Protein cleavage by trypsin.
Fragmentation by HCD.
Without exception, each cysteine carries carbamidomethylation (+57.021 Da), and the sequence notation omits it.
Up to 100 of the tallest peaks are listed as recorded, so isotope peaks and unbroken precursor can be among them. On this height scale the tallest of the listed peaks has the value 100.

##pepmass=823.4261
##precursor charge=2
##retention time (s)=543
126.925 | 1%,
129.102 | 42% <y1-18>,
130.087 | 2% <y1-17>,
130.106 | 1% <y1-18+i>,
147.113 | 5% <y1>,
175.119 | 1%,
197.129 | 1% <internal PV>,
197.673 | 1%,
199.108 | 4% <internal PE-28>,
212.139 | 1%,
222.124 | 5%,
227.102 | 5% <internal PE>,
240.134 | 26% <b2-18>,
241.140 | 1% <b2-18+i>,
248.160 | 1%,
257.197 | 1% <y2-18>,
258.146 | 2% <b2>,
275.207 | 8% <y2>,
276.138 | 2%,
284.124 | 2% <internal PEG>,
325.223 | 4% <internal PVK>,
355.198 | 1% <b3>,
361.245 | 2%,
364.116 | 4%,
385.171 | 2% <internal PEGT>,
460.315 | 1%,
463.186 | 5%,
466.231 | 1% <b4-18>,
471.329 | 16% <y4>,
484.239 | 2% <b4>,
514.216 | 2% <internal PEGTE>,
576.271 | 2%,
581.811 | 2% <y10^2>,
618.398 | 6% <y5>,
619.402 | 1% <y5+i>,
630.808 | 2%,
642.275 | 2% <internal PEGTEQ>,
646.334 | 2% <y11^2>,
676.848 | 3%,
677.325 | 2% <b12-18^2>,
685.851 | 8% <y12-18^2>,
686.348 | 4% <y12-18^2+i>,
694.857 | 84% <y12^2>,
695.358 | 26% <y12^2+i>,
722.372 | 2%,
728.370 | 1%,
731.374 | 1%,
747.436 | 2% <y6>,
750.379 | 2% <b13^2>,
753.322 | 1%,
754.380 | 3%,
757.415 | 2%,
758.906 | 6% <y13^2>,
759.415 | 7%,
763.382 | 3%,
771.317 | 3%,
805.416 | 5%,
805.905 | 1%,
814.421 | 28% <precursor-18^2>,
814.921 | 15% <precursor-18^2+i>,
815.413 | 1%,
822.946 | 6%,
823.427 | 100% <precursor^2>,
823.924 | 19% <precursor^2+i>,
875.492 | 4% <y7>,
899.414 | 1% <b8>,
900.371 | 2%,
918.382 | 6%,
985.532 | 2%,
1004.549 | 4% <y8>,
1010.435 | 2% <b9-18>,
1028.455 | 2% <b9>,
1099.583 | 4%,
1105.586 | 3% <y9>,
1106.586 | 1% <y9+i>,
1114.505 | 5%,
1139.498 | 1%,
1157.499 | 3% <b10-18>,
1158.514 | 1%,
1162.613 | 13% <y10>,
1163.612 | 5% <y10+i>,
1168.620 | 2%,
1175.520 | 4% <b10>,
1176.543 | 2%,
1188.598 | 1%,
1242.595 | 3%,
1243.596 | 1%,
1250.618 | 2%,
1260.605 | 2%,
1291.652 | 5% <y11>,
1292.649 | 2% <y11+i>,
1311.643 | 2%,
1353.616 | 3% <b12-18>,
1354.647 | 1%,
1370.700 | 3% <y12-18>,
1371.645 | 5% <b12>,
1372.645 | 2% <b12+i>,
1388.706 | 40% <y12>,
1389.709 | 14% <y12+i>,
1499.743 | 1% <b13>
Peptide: EKPEGTEQEFPVKK
Posterior probability: 99%
Modified residues: none | Chemical formula: C73H116N18O25 | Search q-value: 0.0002